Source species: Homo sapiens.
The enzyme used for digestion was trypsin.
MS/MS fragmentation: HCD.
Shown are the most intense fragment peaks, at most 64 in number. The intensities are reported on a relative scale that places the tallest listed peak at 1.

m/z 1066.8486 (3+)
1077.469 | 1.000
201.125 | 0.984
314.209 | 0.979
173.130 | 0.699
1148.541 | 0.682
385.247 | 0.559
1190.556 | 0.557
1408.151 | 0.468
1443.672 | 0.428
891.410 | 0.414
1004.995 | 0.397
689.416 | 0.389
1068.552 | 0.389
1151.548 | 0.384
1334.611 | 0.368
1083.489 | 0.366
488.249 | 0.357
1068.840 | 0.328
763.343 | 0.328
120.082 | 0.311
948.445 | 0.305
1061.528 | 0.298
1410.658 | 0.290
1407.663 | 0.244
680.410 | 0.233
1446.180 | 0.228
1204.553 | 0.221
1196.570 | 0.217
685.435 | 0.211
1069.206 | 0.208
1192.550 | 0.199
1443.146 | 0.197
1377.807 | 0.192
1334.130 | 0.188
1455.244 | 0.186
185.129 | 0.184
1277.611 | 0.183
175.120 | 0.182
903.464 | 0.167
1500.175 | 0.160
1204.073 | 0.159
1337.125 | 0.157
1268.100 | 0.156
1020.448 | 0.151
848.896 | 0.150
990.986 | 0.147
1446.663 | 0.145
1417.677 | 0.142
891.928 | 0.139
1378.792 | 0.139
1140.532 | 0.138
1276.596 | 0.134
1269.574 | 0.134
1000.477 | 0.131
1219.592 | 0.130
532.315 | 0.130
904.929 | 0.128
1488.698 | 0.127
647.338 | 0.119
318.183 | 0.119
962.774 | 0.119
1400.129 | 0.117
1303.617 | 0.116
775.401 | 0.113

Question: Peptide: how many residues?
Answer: 29 residues.

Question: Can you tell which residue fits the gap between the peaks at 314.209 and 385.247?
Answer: A difference of 71.038 is observed; it matches alanine (A), residue mass 71.037.

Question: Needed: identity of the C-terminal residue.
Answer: Arginine (R)

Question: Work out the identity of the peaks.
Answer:
120.082	immonium F
173.130	a2
175.120	y1
185.129	LA internal
201.125	b2
314.209	b3
385.247	b4
488.249	y4
532.315	b5
647.338	b6
763.343	y7
775.401	b7
891.410	y8
903.464	b8
948.445	b17^2
1004.995	b18^2
1020.448	y9
1061.528	b19^2
1077.469	y10
1148.541	y21^2
1190.556	y11
1268.100	y23-NH3^2
1276.596	y23^2
1334.130	y24^2
1407.663	y25^2
1417.677	y13
1443.146	y26^2

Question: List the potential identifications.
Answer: SLLAFDQQPAMHHSFANIIGEQGSMPSER, very high, 99%

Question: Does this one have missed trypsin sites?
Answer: Zero.

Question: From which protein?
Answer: Centromere protein F (CENPF, P49454), residues 783 to 811.

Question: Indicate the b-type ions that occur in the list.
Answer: b2, b3, b4, b5, b6, b7, b8, b17, b18 and b19.